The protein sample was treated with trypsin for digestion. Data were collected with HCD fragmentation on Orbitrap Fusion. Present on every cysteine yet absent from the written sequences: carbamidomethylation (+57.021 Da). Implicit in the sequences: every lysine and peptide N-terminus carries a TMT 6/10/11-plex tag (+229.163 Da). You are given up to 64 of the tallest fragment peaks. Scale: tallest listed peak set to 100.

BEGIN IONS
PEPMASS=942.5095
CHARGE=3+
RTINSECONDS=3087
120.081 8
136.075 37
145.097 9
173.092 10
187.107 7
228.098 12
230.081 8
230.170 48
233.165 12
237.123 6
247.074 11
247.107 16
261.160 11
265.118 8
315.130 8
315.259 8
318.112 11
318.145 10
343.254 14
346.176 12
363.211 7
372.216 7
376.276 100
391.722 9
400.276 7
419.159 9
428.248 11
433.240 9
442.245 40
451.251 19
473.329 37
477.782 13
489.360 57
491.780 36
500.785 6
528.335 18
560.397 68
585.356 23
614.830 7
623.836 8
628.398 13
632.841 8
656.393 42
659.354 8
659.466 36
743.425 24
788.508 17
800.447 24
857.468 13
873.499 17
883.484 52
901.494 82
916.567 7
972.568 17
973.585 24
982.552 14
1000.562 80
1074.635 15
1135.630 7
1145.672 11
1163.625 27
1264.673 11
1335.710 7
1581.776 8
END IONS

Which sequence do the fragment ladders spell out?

The precursor's neutral mass is 2824.507 Da, given m/z 942.5095 and charge 3+.

y-ion ladder, read starting at the C-terminus, from H2O plus a proton (19.018):
y1 376.276: +357.258 = K(+229.16)
y2 489.360: +113.084 = L/I
y3 560.397: +71.037 = A
y4 659.466: +99.069 = V
y5 788.508: +129.042 = E
y6 916.567: +128.059 = Q
y7 973.585: +57.018 = G
y8 1074.635: +101.050 = T
y9 1145.672: +71.037 = A
Mass difference, last y ion to MH+: 1679.84 = a gap, not read here

Take a proton (1.007) as the start and read the b series from the N-terminus:
b1 343.254: +342.247 = L/I with the terminal +229.16
b2 400.276: +57.022 = G
b3 528.335: +128.059 = Q
b4 585.356: +57.021 = G
b5 656.393: +71.037 = A
b6 743.425: +87.032 = S
b7 800.447: +57.022 = G
b8 901.494: +101.047 = T
b9 1000.562: +99.068 = V
b10 1163.625: +163.063 = Y
b11 1264.673: +101.048 = T
b12 1335.710: +71.037 = A
b14 1581.776: +246.066 = a gap consistent with D + M

Between the cleavages of b 1581.776 and y 1145.672, by the precursor mass: 99.07 = V

From these steps alone: LGQGASGTVYTA(246.066 Da)VATGQEVALK. Read L as L or I.

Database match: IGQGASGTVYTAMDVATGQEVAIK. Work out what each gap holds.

246.066 = MD (calculated 246.067)
Calculated mass 2824.505 Da; observed 2824.507 Da.

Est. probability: 99%
Assigned peaks: {"y1": 376.276, "b8": 901.494, "b9": 1000.562, "y3": 560.397, "y2": 489.360, "b8-H2O": 883.484, "whole tag": 230.170, "b5": 656.393, "immonium Y": 136.075, "y4": 659.466, "b10": 1163.625, "b6": 743.425, "b7": 800.447, "y7": 973.585, "b4": 585.356, "b3": 528.335, "y5": 788.508, "a9": 972.568, "a8": 873.499, "int YT-H2O": 247.107, "y8": 1074.635, "b9-H2O": 982.552, "b1": 343.254, "a5": 628.398, "y9": 1145.672, "int MD": 247.074, "b11": 1264.673, "int AMD": 318.112, "int TA": 173.092, "int TAMD": 419.159, "int TA-CO": 145.097, "int GQE": 315.130, "int YT": 265.118, "b14": 1581.776, "a1": 315.259, "b2": 400.276, "b12": 1335.710, "y6": 916.567, "a10": 1135.630, "int YT-CO": 237.123}